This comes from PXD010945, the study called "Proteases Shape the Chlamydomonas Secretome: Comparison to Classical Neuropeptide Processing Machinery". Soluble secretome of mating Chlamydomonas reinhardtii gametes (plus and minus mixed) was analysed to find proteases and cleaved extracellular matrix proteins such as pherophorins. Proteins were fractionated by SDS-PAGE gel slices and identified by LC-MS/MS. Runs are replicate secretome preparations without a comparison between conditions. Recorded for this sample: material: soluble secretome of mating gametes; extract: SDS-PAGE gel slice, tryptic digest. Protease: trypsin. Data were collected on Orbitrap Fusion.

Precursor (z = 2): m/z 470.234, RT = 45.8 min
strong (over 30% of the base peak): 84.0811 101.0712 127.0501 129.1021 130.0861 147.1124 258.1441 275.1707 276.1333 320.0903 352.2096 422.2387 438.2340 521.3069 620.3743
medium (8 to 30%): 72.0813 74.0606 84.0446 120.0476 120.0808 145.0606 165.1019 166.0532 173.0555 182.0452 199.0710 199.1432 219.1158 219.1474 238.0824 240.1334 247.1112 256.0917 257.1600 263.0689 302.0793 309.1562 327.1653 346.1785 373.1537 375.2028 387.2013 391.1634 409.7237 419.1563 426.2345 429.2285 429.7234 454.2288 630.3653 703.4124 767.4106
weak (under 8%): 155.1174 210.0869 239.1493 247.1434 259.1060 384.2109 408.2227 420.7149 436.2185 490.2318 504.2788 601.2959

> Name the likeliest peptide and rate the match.
GDM[Oxidation]VVFQK
Certainty: 0.99

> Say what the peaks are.
| m/z | ion |
|---|---|
| 72.08 | V immonium |
| 84.04 | Q-NH3 immonium |
| 84.08 | K-NH3 immonium |
| 101.07 | Q immonium |
| 120.08 | F immonium |
| 129.10 | y1-H2O |
| 130.09 | y1-NH3 |
| 145.06 | a2 |
| 147.11 | y1 |
| 173.06 | b2 |
| 199.14 | int. VV |
| 219.12 | int. M[Oxidation]V-CO |
| 219.15 | int. VF-CO |
| 247.11 | int. M[Oxidation]V |
| 247.14 | int. VF |
| 256.09 | b3-CH4SO |
| 257.16 | y2-H2O |
| 258.14 | y2-NH3 |
| 263.07 | int. DM[Oxidation] |
| 275.17 | y2 |
| 276.13 | int. FQ |
| 302.08 | b3-H2O |
| 320.09 | b3 |
| 346.18 | int. M[Oxidation]VV |
| 352.21 | y6-CH4SO++ |
| 375.20 | int. VFQ |
| 384.21 | y6++ |
| 391.16 | a4 |
| 419.16 | b4 |
| 422.24 | y3 |
| 438.23 | precursor-CH4SO++ |
| 454.23 | b5-CH4SO |
| 504.28 | y4-NH3 |
| 521.31 | y4 |
| 601.30 | b6-CH4SO |
| 620.37 | y5 |
| 703.41 | y6-CH4SO |
| 767.41 | y6 |

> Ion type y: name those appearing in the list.
y1, y2, y3, y4, y5 and y6.

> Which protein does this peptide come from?
Uncharacterized protein (CHLRE_16g673729v5, A8J3C3), residues 95 to 102.